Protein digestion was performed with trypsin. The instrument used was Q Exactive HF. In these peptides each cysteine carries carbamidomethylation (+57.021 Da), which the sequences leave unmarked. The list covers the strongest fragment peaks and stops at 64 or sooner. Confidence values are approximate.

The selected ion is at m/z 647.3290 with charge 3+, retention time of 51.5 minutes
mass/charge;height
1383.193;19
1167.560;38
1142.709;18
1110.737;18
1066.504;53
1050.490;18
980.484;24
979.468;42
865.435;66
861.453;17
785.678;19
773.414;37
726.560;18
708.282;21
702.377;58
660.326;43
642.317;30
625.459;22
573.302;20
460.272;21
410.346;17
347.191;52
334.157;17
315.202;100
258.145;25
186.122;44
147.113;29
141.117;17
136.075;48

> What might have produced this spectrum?
1. GKTSAQSLTSNYNQLAEK	0.99

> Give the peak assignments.
  136.075 imm Y
  147.113 y_1
  186.122 b_2
  258.145 y_2-H2O
  347.191 y_3
  460.272 y_4
  573.302 b_6
  642.317 b_7-H2O
  660.326 b_7
  702.377 y_6
  773.414 b_8
  865.435 y_7
  979.468 y_8
  1066.504 y_9
  1167.560 y_10

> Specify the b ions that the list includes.
b2, b6, b7 and b8.